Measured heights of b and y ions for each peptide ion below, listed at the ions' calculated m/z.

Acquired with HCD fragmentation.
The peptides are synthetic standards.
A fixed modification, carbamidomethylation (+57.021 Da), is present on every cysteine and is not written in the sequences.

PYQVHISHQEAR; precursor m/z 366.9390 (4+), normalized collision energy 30
175.119 ... 54 (y1)
246.156 ... 91 (y2)
261.123 ... 34 (b2)
320.662 ... 56 (y5++)
364.178 ... 43 (y6++)
375.199 ... 58 (y3)
389.182 ... 43 (b3)
420.720 ... 32 (y7++)
488.250 ... 19 (b4)
489.249 ... 89 (y8++)
503.257 ... 90 (y4)
538.783 ... 32 (y9++)
625.309 ... 19 (b5)
640.316 ... 23 (y5)
727.348 ... 100 (y6)
840.432 ... 48 (y7)

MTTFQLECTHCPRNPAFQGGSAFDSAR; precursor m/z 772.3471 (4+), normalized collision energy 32
175.119 ... 37 (y1)
233.095 ... 35 (b2)
333.188 ... 64 (y3)
377.180 ... 15 (y7++)
448.215 ... 34 (y4)
595.283 ... 61 (y5)
666.321 ... 38 (y6)
753.353 ... 30 (y7)
810.374 ... 40 (y8)
826.706 ... 17 (y22+++)
839.408 ... 38 (y16++)
867.396 ... 100 (y9)
918.415 ... 24 (y24+++)
918.733 ... 28 (b24+++)
919.424 ... 37 (y17++)
952.098 ... 32 (y25+++)
972.929 ... 27 (b16++)
987.953 ... 20 (y18++)
995.454 ... 26 (y10)
1038.477 ... 18 (y19++)
1046.464 ... 20 (b17++)
1118.492 ... 21 (y20++)
1142.522 ... 14 (y11)
1239.556 ... 14 (y22++)

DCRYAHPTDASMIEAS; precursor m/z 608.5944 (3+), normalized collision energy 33
106.050 ... 43 (y1)
177.087 ... 27 (y2)
306.130 ... 2 (y3)
402.166 ... 3 (b6++)
501.217 ... 8 (b8++)
558.730 ... 22 (b9++)
594.249 ... 26 (b10++)
637.765 ... 100 (b11++)
666.266 ... 6 (b5)
703.285 ... 56 (b12++)
759.827 ... 25 (b13++)
803.325 ... 34 (b6)
824.348 ... 17 (b14++)

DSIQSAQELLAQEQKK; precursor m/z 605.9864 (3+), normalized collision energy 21
147.113 ... 1 (y1)
203.066 ... 7 (b2)
316.150 ... 6 (b3)
366.206 ... 1 (y6++)
403.266 ... 1 (y3)
444.209 ... 4 (b4)
531.241 ... 1 (b5)
543.811 ... 1 (y9++)
607.841 ... 3 (y10++)
643.359 ... 11 (y11++)
686.875 ... 65 (y12++)
731.405 ... 1 (y6)
750.904 ... 100 (y13++)
807.446 ... 22 (y14++)
850.963 ... 1 (y15++)

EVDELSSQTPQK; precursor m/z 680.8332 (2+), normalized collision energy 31
147.113 ... 13 (y1)
229.118 ... 16 (b2)
275.171 ... 42 (y2)
344.145 ... 15 (b3)
372.224 ... 82 (y3)
473.188 ... 20 (b4)
473.272 ... 26 (y4)
509.264 ... 3 (y9++)
586.272 ... 4 (b5)
601.330 ... 7 (y5)
673.304 ... 3 (b6)
688.362 ... 38 (y6)
775.394 ... 100 (y7)
888.479 ... 36 (y8)
1017.521 ... 11 (y9)
1132.548 ... 34 (y10)

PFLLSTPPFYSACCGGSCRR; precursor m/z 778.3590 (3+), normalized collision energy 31
175.119 ... 18 (y1)
245.128 ... 100 (b2)
246.129 ... 12 (y3++)
358.213 ... 79 (b3)
471.297 ... 16 (b4)
558.329 ... 11 (b5)
789.324 ... 10 (y13++)
837.850 ... 96 (y14++)
888.374 ... 27 (y15++)
931.890 ... 85 (y16++)
988.432 ... 69 (y17++)
1044.974 ... 63 (y18++)
1118.508 ... 17 (y19++)

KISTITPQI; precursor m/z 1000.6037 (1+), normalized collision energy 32
242.186 ... 4 (b2)
260.160 ... 9 (y2)
329.218 ... 6 (b3)
357.213 ... 74 (y3)
430.266 ... 14 (b4)
458.261 ... 41 (y4)
543.350 ... 30 (b5)
644.398 ... 100 (b6)
869.509 ... 15 (b8)

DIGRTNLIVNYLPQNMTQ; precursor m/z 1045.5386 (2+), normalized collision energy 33
147.076 ... 18 (y1)
229.118 ... 1 (b2)
248.124 ... 38 (y2)
379.165 ... 4 (y3)
442.241 ... 5 (b4)
491.788 ... 2 (b9++)
493.208 ... 10 (y4)
543.289 ... 2 (b5)
548.809 ... 2 (b10++)
621.266 ... 3 (y5)
630.341 ... 6 (b11++)
657.331 ... 5 (b6)
718.319 ... 100 (y6)
770.416 ... 12 (b7)
831.403 ... 12 (y7)
883.500 ... 22 (b8)
921.980 ... 1 (b16++)
982.568 ... 19 (b9)
1096.611 ... 12 (b10)
1108.509 ... 1 (y9)
1259.674 ... 20 (b11)
1372.758 ... 45 (b12)
1597.870 ... 1 (b14)

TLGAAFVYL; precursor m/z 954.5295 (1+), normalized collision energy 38
215.139 ... 57 (b2)
272.160 ... 100 (b3)
295.165 ... 35 (y2)
343.198 ... 51 (b4)
414.235 ... 34 (b5)
561.303 ... 9 (b6)

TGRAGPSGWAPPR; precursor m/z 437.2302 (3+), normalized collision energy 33
158.092 ... 2 (b3++)
175.119 ... 29 (y1)
185.116 ... 18 (y3++)
220.634 ... 4 (y4++)
222.122 ... 1 (b5++)
270.648 ... 2 (b6++)
272.172 ... 23 (y2)
314.164 ... 2 (b7++)
315.178 ... 4 (b3)
342.185 ... 2 (y6++)
342.675 ... 2 (b8++)
369.224 ... 100 (y3)
386.215 ... 2 (b4)
435.714 ... 5 (b9++)
440.262 ... 83 (y4)
443.236 ... 16 (b5)
471.233 ... 6 (b10++)
540.289 ... 1 (b6)
604.818 ... 2 (y12++)
626.341 ... 13 (y5)
627.321 ... 15 (b7)
683.362 ... 13 (y6)
684.342 ... 62 (b8)
770.394 ... 7 (y7)
870.422 ... 12 (b9)
941.459 ... 2 (b10)

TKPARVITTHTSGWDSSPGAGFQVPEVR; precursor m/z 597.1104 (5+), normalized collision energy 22
175.119 ... 2 (y1)
230.150 ... 7 (b2)
250.645 ... 22 (y4++)
274.187 ... 5 (y2)
300.179 ... 5 (y5++)
364.208 ... 4 (y6++)
403.230 ... 2 (y3)
437.743 ... 6 (y7++)
466.253 ... 2 (y8++)
500.283 ... 100 (y4)
551.290 ... 7 (b15+++)
578.809 ... 10 (y11++)
580.301 ... 8 (b16+++)
599.351 ... 34 (y5)
603.851 ... 1 (b11++)
609.311 ... 9 (b17+++)
660.669 ... 16 (b19+++)
684.348 ... 19 (b20+++)
703.355 ... 49 (b21+++)
723.355 ... 2 (y14++)
727.410 ... 28 (y6)
752.378 ... 11 (b22+++)
768.918 ... 2 (b14++)
795.065 ... 11 (b23+++)
869.947 ... 3 (b16++)
874.478 ... 3 (y7)
913.463 ... 16 (b17++)
931.500 ... 4 (y8)
990.500 ... 6 (b19++)
1026.019 ... 2 (b20++)
1054.530 ... 8 (b21++)
1128.064 ... 2 (b22++)

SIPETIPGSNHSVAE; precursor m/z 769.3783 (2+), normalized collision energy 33
148.060 ... 3 (y1)
201.123 ... 4 (b2)
219.098 ... 5 (y2)
298.176 ... 1 (b3)
405.198 ... 1 (y4)
449.207 ... 4 (y9++)
528.266 ... 3 (b5)
542.257 ... 8 (y5)
656.300 ... 2 (y6)
660.333 ... 3 (b13++)
669.320 ... 8 (y13++)
743.332 ... 2 (y7)
800.353 ... 5 (y8)
897.406 ... 100 (y9)
1010.490 ... 7 (y10)
1111.538 ... 7 (y11)
1240.580 ... 3 (y12)
1337.633 ... 6 (y13)

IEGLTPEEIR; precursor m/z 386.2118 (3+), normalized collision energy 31
175.119 ... 67 (y1)
243.134 ... 21 (b2)
288.203 ... 94 (y2)
300.155 ... 30 (b3)
322.174 ... 33 (y5++)
413.239 ... 4 (b4)
417.246 ... 62 (y3)
546.288 ... 100 (y4)
643.341 ... 36 (y5)

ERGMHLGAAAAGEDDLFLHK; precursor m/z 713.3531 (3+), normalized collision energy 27
147.113 ... 44 (y1)
362.682 ... 15 (b6++)
391.192 ... 14 (b7++)
426.711 ... 39 (b8++)
462.229 ... 100 (b9++)
497.748 ... 95 (b10++)
533.267 ... 47 (b11++)
561.777 ... 24 (b12++)
572.785 ... 21 (y10++)
611.272 ... 17 (b5)
871.402 ... 18 (b17++)
887.462 ... 19 (y7)
996.473 ... 18 (b19++)
1016.505 ... 19 (y8)
1073.526 ... 40 (y9)
1144.563 ... 38 (y10)
1215.600 ... 27 (y11)
1286.638 ... 15 (y12)